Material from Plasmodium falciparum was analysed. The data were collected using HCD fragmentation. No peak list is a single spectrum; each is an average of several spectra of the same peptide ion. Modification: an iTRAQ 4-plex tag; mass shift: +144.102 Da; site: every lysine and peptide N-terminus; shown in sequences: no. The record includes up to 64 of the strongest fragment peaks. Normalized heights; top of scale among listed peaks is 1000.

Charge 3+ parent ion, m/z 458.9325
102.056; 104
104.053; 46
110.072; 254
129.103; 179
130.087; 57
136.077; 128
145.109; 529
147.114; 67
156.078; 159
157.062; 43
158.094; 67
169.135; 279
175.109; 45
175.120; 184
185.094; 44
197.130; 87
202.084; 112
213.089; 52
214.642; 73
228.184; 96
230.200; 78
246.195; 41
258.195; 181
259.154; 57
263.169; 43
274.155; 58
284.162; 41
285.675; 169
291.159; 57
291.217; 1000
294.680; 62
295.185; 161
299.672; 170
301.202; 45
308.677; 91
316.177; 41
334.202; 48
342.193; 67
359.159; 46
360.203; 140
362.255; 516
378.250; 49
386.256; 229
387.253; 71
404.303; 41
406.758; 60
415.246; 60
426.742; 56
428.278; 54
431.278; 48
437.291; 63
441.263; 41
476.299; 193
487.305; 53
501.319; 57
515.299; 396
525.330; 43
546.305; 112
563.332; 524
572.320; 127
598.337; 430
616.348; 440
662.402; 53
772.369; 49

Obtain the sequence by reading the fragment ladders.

Given a precursor m/z of 458.9325 and a charge of 3+, the neutral mass equals 1373.776 Da.

y series | from C-terminus | start H2O + H+ (19.018):
y1 291.217: +272.199 = K(+144.10)
y2 362.255: +71.038 = A
y3 476.299: +114.044 = N
y4 563.332: +87.033 = S
y5 662.402: +99.070 = V
Final y -> MH+: 712.38 = a stretch that the mass alone does not identify

The b ions, taken from the N-terminus, build up from a proton (1.007):
b1 258.195: +257.188 = L/I with the terminal +144.10
b2 386.256: +128.061 = Q
b3 515.299: +129.043 = E
b4 616.348: +101.049 = T

b 616.348 plus y 662.402 differs from the neutral mass plus two protons by 97.04 = P

The spectrum is assigned to IQETPVSNAK, calculated mass 1373.776 Da. The steps do not tell L from I, so the letters chosen there are not shown by the ladders.

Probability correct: 99%
Annotation:
102.056: Imm-E
145.109: whole tag
169.135: int PV-28
197.130: int PV
202.084: int SN
230.200: a1
258.195: b1
284.162: int PVS
291.217: y1
359.159: int QET
362.255: y2
386.256: b2
387.253: b2 iso1
476.299: y3
487.305: a3
515.299: b3
546.305: y4-17
563.332: y4
598.337: b4-18
616.348: b4
662.402: y5